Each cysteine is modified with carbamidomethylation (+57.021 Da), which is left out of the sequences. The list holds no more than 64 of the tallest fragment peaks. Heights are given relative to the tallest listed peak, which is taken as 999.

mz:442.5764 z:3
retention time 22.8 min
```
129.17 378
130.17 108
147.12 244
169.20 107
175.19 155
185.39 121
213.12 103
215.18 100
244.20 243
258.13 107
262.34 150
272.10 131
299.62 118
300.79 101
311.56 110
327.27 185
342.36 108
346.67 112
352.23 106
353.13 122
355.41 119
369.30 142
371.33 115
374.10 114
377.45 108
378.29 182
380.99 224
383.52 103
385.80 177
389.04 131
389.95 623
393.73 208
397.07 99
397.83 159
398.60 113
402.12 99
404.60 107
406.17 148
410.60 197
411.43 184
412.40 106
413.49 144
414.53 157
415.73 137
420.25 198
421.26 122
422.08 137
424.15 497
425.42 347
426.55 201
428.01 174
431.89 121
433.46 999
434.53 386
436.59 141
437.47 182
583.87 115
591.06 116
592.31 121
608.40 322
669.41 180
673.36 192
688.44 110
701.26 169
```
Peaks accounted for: 129.17 [y1-H2O]; 147.12 [y1]; 258.13 [b2]; 389.04 [b3]; 425.42 [y7(2+)]
Potential peptides:
1) EKMSVYNITLK (confidence 0.60)
2) SRGPGERASRPR (confidence 0.20)
The fragments do not clearly separate these candidates.
Measured neutral mass: 1324.707 Da

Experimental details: In terms of species, the sample is from Mus musculus. Sample conditions: material: retina; genotype: RhoP23H/WT heterozygous; health: retinitis pigmentosa model (autosomal dominant). The proteins underwent trypsin digestion. Acquisition details: instrument Orbitrap Fusion Lumos, fragmentation HCD. The fragment scans are low resolution (about ±0.5 m/z).